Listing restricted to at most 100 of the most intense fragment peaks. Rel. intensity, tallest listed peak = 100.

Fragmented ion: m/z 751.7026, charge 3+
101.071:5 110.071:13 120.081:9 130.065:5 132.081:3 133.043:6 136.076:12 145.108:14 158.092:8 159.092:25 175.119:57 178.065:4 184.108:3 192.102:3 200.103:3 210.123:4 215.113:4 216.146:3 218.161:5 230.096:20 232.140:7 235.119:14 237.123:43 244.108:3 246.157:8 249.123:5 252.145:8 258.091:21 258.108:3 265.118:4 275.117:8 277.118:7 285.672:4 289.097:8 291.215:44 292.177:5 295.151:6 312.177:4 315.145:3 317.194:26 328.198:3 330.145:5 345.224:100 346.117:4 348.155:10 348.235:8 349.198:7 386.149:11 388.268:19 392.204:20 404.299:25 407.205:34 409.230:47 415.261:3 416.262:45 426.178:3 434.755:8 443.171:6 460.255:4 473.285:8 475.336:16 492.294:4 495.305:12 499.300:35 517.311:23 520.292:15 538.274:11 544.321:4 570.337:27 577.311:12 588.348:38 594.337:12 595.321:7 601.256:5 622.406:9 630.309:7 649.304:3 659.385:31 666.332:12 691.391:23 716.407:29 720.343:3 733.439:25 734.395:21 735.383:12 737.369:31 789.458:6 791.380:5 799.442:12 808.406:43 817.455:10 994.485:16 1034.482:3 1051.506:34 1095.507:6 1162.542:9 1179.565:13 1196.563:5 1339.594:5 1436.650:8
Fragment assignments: 175.12 y1 +R | 312.18 y2 +H | 409.23 y3 +P | 538.27 y4 +E | 666.33 y5 +Q | 737.37 y6 +A | 808.41 y7 +A | 994.49 y8 +W | 1051.51 y9 +G | 1179.57 y10 +Q | 1339.59 y11 +C[Carbamidomethyl] | 1436.65 y12 +P | 246.16 b1 +[iTRAQ4plex]-T | 317.19 b2 +A | 416.26 b3 +V | 517.31 b4 +T | 588.35 b5 +A | 659.39 b6 +A | 716.41 b7 +G | 817.46 b8 +T | 158.09 y1-NH3 | 295.15 y2-NH3 | 392.20 y3-NH3 | 649.30 y5-NH3 | 720.34 y6-NH3 | 791.38 y7-NH3 | 1034.48 y9-NH3 | 1162.54 y10-NH3 | 499.30 b4-H2O | 570.34 b5-H2O | 799.44 b8-H2O | 218.16 a1 | 388.27 a3 | 789.46 a8 | 200.10 AQ internal | 230.10 PC[Carbamidomethyl]-CO internal | 235.12 PH internal | 244.11 GW internal | 258.09 PC[Carbamidomethyl] internal | 258.11 QE internal | 289.10 C[Carbamidomethyl]Q internal | 315.15 GWA internal | 346.12 C[Carbamidomethyl]QG internal | 386.15 PC[Carbamidomethyl]Q internal | 443.17 PC[Carbamidomethyl]QG internal | 101.07 Imm-Q | 110.07 Imm-H | 133.04 Imm-C(cam) | 159.09 Imm-W | 145.11 intact tag
ID: [iTRAQ4plex]-TAVTAAGTPC[Carbamidomethyl]QGWAAQEPHR
ID confidence: 99%
Precursor error: -0.8 ppm
Share of listed intensity explained: 57%
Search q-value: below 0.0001
Source protein: Plasminogen (Plg, P20918)
Taxon: Mus musculus
Neutral mass: 2252.086 Da

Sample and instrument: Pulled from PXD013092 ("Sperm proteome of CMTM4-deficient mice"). Taxonomy: Mus musculus. Sample details: material: sperm; itraq mix: Cmtm4 knockout and wild type. The peptides come from proteins digested with trypsin. Acquisition was done on Q Exactive.